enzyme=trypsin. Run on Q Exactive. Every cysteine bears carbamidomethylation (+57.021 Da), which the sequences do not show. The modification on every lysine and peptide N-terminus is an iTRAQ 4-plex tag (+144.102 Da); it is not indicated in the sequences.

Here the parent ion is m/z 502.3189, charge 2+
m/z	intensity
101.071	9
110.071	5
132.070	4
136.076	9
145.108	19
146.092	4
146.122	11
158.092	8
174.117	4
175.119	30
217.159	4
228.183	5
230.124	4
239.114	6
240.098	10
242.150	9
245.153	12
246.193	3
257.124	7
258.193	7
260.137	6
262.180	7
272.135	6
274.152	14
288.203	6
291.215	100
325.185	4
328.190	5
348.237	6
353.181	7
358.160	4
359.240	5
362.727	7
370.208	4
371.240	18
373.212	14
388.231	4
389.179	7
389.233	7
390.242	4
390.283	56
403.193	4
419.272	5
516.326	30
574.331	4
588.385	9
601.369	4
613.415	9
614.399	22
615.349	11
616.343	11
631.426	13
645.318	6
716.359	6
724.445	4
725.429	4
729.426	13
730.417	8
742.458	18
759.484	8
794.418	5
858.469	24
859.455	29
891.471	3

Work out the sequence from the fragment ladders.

At charge 2+, a precursor m/z of 502.3189 gives a neutral mass of 1002.623 Da.

y series, read from the C-terminus, beginning at water plus a proton (19.018):
y1 291.215: +272.197 = K(+144.10)
y2 348.237: +57.022 = G
y3 419.272: +71.035 = A
y4 516.326: +97.054 = P
Interval from the last y ion to the full peptide (MH+): 487.30 = a gap (residues unknown)

The b ions, taken from the N-terminus, build up from a proton (1.007):
b1 258.193: +257.186 = L/I with the terminal +144.10
b2 389.233: +131.040 = M

Joining the ladders at b 389.233 and y 516.326: 99.08 = V

We match the spectrum to LMVPAGK, calculated mass 1002.614 Da. Caveat: nothing in these steps tells L from I.

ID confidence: 0.90
Assigned peaks: {"291.215": "y1", "516.326": "y4", "145.108": "whole tag", "258.193": "b1", "389.233": "b2", "348.237": "y2", "419.272": "y3", "325.185": "internal VPAG"}